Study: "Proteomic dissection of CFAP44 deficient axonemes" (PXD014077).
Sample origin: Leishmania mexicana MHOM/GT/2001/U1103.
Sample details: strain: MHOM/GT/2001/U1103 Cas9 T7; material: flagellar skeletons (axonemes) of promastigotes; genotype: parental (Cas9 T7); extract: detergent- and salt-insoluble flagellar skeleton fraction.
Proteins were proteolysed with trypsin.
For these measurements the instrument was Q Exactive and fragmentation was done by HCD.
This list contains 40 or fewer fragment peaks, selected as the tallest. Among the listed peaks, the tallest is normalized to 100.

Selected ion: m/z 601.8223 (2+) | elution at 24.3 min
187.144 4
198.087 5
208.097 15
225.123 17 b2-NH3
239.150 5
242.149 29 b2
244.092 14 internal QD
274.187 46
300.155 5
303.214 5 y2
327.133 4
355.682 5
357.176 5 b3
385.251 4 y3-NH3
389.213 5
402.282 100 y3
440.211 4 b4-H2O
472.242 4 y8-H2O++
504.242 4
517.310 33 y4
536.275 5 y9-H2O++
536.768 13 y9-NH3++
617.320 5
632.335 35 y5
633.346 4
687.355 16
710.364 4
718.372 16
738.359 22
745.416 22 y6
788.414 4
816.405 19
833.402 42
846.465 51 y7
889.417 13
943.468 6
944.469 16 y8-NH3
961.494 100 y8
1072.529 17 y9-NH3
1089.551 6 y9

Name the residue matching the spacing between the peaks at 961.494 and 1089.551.
They sit 128.057 apart, and that matches glutamine (Q) (residue mass 128.059).

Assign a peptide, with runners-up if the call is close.
LQDTLDDVRK
Est. probability: 0.99

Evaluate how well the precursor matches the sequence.
We calculate m/z 601.8224, so the error is -0.2 ppm.

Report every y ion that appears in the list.
y2, y3, y4, y5, y6, y7, y8 and y9.

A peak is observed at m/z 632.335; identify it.
m/z 632.335 is assigned as y5, that is, the last 5 residues (DDVRK), charge 1+.

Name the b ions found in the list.
b2 and b3.